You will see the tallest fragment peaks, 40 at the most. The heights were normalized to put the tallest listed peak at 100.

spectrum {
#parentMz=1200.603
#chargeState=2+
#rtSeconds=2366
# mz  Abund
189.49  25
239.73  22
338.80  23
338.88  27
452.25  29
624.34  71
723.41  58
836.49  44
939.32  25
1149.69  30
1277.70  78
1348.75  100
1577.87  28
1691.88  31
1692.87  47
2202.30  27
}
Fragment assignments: 452.25 [y4]; 624.34 [y6]; 723.41 [y7]; 836.49 [y8]; 1277.70 [y13]; 1348.75 [y14]; 1691.88 [y17]
Leading candidate: VSGSNTYDDLAGADVVIVTAGFTK, probability 90%
Modified residues: none
Elemental formula: C105H166N26O38
Monoisotopic mass: 2399.1856 Da
Share of listed intensity explained: 62%
Order not fixed by the main ion series: V1-Y7, D8-L10, G12-V16, T19-A20, G21-K24

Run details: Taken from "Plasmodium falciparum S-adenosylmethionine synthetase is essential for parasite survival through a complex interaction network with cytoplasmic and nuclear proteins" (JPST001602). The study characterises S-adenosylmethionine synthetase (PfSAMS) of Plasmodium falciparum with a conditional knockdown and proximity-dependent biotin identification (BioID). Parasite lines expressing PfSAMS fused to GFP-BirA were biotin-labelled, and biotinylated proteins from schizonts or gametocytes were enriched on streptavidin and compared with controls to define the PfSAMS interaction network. Sample details: organism: Plasmodium falciparum; strain: NF54; extract: streptavidin pull-down of biotinylated proteins; method: nanoLC-MS/MS Orbitrap Exploris 480 DDA positive mode. Digestion was done with trypsin. Method used for fragmentation: HCD.